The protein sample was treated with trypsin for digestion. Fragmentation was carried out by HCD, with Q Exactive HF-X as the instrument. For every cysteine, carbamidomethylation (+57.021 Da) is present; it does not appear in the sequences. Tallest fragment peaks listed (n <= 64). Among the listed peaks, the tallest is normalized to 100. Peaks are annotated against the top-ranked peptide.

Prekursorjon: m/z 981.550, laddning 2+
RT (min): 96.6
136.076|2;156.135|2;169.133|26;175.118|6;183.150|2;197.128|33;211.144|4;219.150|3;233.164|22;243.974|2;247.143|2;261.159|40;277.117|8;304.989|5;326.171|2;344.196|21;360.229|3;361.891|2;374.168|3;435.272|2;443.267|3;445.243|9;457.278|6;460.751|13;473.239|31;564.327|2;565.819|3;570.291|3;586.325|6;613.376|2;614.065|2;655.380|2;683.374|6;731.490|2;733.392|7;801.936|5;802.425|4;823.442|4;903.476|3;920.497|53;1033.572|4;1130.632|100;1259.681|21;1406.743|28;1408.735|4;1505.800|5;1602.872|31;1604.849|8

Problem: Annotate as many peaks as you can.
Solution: 175.118 is y1 +R | 435.272 is y3 +FI | 823.442 is y6 +PQY | 920.497 is y7 +P | 1033.572 is y8 +L | 1130.632 is y9 +P | 565.819 is y9^2+ | 1259.681 is y10 +E | 1406.743 is y11 +F | 1505.800 is y12 +V | 1602.872 is y13 +P | 801.936 is y13^2+ | 261.159 is b2 +LF | 360.229 is b3 +V | 457.278 is b4 +P | 903.476 is y7-NH3 | 233.164 is a2 | 169.133 is internal-VP-CO | 183.150 is internal-PL-CO | 197.128 is internal-VP | 211.144 is internal-PL | 219.150 is internal-FV-CO | 247.143 is internal-FV | 277.117 is internal-FE | 344.196 is internal-FVP | 374.168 is internal-FEP | 443.267 is internal-FVPV | 473.239 is internal-PVFE | 570.291 is internal-PVFEP | 683.374 is internal-PVFEPL | 136.076 is imm(Y)

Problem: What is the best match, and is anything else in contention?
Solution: LFVPVFEPLPPQYFIR 99%

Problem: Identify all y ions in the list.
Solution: y1, y3, y6, y7, y8, y9, y10, y11, y12 and y13.